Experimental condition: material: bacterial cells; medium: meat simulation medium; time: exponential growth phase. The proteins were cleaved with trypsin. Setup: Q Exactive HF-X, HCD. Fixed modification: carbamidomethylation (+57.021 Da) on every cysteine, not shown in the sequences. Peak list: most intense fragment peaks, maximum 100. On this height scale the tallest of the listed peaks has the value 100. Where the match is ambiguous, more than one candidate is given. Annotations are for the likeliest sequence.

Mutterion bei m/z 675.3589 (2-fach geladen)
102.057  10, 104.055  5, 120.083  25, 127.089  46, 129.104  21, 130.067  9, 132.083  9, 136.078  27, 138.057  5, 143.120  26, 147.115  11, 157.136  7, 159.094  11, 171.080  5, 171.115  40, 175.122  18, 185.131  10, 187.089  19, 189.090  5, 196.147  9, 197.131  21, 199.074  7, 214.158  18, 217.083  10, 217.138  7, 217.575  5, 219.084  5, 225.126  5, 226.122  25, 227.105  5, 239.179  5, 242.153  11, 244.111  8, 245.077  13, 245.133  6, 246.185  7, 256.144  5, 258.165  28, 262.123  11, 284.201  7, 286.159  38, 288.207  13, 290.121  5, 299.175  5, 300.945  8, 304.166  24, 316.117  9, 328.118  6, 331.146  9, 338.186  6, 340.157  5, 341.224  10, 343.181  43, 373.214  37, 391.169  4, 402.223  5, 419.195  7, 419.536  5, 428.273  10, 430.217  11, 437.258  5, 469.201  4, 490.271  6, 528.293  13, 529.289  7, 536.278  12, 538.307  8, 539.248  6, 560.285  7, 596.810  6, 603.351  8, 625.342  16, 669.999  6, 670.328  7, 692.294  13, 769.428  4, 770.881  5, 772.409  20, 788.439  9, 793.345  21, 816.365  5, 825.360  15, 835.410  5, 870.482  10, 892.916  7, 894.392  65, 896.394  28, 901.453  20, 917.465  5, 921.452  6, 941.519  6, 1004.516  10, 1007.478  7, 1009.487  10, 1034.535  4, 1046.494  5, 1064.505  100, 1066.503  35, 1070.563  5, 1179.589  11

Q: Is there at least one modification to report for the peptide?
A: No.

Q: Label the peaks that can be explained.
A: 147.115 y1 +K; 373.214 y3 +PE; 536.278 y4 +Y; 825.360 y6 +CE; 896.394 y7 +A; 1009.487 y8 +L; 1066.503 y9 +G; 1179.589 y10 +L; 171.115 b2 +VA; 284.201 b3 +L; 341.224 b4 +G; 129.104 y1-H2O; 143.120 a2; 102.057 imm(E); 136.078 imm(Y)

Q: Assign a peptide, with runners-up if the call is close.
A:
* VALGLACEYPEK, 90%
Probably mixed in: VWGITTGTDDER [z=2] - 175.122 y1; 286.159 b2; 304.166 y2; 343.181 b3; 419.195 y3; 692.294 y6; 793.345 y7; 894.392 y8; 1007.478 y9; 1046.494 b10; 1064.505 y10